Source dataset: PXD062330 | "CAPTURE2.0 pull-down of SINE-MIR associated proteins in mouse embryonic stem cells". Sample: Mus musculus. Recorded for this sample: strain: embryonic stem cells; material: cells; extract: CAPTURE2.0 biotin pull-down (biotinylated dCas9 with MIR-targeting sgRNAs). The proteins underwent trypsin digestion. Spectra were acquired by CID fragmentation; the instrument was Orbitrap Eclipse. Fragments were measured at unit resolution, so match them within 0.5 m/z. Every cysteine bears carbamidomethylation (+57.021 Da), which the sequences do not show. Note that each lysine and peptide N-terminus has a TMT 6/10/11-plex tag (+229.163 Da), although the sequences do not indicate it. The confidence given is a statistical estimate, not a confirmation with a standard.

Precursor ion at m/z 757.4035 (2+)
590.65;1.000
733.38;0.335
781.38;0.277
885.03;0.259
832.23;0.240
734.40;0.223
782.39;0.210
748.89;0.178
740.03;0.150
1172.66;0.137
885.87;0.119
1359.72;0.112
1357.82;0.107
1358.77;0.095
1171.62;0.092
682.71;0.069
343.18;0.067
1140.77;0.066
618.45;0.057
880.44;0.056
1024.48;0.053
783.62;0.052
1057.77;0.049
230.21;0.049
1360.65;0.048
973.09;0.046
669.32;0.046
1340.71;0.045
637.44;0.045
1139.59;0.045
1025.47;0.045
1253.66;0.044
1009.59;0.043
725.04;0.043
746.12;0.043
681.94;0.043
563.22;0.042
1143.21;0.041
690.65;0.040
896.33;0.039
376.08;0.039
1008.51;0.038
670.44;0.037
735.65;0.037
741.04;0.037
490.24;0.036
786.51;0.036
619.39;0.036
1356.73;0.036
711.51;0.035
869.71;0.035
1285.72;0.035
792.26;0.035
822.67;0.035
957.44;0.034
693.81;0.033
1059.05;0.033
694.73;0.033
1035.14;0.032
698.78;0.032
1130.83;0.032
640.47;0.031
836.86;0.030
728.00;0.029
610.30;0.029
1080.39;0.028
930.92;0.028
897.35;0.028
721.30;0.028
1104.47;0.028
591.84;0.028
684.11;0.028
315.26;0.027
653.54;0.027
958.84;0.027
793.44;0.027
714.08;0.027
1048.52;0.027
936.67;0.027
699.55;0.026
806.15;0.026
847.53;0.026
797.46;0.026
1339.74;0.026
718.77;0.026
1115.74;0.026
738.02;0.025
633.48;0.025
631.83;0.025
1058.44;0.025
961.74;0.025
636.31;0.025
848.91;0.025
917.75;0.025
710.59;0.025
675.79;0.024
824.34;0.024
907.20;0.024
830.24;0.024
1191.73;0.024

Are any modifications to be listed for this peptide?
No reportable modification.

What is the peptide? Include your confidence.
LFQDFQMLSR, 99%

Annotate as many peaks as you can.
[(315.26, "a1"), (343.18, "b1"), (490.24, "b2"), (618.45, "b3"), (733.38, "b4"), (781.38, "y6"), (880.44, "b5"), (896.33, "y7"), (897.35, "y7 13C"), (1008.51, "b6"), (1024.48, "y8"), (1139.59, "b7"), (1171.62, "y9"), (1339.74, "b9")]

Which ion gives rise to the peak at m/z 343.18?
The annotation at m/z 343.18 is b1, which stands for the first residue (L), charge 1+.

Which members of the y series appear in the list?
y6, y7, y8 and y9.

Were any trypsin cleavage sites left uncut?
There are none.

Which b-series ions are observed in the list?
b1, b2, b3, b4, b5, b6, b7 and b9.